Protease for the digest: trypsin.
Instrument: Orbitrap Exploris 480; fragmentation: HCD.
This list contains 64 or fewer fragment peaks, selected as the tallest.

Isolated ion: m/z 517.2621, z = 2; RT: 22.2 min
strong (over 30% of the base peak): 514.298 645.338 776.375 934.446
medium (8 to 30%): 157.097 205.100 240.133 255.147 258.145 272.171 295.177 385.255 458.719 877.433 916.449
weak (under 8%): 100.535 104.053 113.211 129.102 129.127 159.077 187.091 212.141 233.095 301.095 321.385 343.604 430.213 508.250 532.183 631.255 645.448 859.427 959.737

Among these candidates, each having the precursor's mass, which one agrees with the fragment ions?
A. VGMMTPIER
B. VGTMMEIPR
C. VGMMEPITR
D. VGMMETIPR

B, sequence VGTMMEIPR. Matched b and y fragment ions: 4 for A, 9 for B, 3 for C and 5 for D.

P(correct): 0.99
Fragment annotation: {"104.053": "M immonium", "129.102": "a2", "157.097": "b2", "159.077": "internal-GT", "205.100": "internal-TM-CO", "233.095": "internal-TM", "240.133": "b3-H2O", "255.147": "y2-NH3", "258.145": "b3", "272.171": "y2", "385.255": "y3", "430.213": "y7-H2O^2+", "458.719": "y8-H2O^2+", "508.250": "precursor-H2O^2+", "514.298": "y4", "631.255": "b6-H2O", "645.338": "y5", "776.375": "y6", "877.433": "y7", "934.446": "y8"}